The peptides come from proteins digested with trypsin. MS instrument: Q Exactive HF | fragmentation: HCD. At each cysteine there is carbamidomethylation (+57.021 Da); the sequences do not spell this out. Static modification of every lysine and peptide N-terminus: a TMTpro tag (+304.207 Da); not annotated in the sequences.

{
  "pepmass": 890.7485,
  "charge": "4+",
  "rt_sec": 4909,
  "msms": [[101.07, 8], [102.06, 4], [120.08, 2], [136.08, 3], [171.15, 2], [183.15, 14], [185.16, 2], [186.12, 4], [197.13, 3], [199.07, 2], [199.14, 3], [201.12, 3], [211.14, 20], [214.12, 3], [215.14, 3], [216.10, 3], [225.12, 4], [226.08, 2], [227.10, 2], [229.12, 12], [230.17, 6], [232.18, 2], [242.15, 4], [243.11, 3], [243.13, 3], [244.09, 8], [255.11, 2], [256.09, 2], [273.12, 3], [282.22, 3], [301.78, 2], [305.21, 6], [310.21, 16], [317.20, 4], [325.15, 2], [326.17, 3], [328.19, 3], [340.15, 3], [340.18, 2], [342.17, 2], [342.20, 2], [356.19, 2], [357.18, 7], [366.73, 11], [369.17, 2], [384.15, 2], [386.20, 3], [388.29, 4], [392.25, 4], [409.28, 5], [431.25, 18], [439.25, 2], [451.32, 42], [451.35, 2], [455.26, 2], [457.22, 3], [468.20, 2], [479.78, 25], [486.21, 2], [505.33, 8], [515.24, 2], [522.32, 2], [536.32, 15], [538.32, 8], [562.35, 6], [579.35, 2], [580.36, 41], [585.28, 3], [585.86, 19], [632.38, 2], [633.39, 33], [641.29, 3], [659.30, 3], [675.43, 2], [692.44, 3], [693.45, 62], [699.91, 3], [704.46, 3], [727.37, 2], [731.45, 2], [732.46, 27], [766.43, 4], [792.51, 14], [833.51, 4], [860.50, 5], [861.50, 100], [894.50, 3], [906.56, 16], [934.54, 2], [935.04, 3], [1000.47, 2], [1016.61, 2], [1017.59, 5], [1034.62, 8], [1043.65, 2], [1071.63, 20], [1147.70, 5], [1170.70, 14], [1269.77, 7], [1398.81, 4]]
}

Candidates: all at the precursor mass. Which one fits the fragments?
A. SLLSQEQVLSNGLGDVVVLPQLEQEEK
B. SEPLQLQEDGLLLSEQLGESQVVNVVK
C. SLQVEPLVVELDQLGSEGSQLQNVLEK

Choose C, SLQVEPLVVELDQLGSEGSQLQNVLEK. Matching b and y ions: 5 for A, 2 for B and 16 for C.

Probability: 99%
Interpreted peaks: y1 +K = 451.32 | y2 +E = 580.36 | y3 +L = 693.45 | y4 +V = 792.51 | y5 +N = 906.56 | y6 +Q = 1034.62 | y7 +L = 1147.70 | b1 +S = 392.25 | b2 +L = 505.33 | b3 +Q = 633.39 | b4 +V = 732.46 | b5 +E = 861.50 | b7 +PL = 1071.63 | b8 +V = 1170.70 | b9 +V = 1269.77 | b10 +E = 1398.81 | y2-H2O = 562.35 | y3-H2O = 675.43 | y6-H2O = 1016.61 | y6-NH3 = 1017.59 | y14-H2O 2+ = 894.50 | a4 = 704.46 | a5 = 833.51 | internal VV-CO = 171.15 | internal PL-CO = 183.15 | internal NV-CO = 186.12 | internal VV = 199.14 | internal VE-CO = 201.12 | internal PL = 211.14 | internal NV = 214.12 | internal EL-CO = 215.14 | internal SQ = 216.10 | internal EL-H2O = 225.12 | internal EP = 227.10 | internal VE = 229.12 | internal LQ = 242.15 | internal QN = 243.11 | internal EL = 243.13 | internal DQ = 244.09 | internal GSQ-H2O = 255.11 | internal GSQ = 273.12 | internal PLV = 310.21 | internal VEP = 326.17 | internal VVE = 328.19 | internal EPL = 340.18 | internal QNV = 342.17 | internal VEL = 342.20 | internal LQN = 356.19 | internal QVE = 357.18 | internal QLGS = 386.20 | internal PLVV = 409.28 | internal LQNV = 455.26 | internal PLVVE = 538.32 | Imm-Q = 101.07 | Imm-E = 102.06 | intact tag = 305.21